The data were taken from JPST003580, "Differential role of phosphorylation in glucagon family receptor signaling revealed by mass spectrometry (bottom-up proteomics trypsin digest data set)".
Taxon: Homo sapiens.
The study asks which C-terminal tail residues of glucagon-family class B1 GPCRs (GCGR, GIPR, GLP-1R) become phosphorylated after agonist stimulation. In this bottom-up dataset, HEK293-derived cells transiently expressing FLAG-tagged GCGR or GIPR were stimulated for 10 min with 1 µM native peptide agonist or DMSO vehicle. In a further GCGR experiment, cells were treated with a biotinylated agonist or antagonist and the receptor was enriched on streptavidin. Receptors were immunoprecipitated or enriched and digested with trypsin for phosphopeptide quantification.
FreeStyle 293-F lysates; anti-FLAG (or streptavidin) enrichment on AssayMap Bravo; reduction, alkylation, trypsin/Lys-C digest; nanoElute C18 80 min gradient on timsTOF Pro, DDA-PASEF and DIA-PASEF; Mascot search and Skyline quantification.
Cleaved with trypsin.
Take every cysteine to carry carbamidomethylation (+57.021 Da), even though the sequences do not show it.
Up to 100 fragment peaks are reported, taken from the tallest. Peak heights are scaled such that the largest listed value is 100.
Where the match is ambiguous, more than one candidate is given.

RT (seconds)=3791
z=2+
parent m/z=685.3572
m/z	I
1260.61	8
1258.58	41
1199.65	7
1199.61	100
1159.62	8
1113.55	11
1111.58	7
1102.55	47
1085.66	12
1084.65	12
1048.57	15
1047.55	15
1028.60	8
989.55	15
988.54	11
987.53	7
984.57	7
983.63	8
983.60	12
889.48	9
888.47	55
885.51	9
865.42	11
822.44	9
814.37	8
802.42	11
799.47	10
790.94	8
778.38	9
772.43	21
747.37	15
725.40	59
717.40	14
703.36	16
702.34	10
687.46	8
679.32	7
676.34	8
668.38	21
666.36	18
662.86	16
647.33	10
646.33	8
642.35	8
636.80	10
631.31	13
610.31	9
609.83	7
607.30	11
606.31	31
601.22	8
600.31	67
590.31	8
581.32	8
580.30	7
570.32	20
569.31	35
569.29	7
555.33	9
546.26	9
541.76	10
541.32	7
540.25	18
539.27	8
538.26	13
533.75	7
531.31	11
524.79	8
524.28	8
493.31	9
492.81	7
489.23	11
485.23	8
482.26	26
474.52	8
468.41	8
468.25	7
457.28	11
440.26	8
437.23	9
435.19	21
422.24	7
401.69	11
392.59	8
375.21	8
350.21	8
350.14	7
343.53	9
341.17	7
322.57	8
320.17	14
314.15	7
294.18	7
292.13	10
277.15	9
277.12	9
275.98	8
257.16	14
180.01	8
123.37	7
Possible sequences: unknown
Measured neutral mass: 1368.700 Da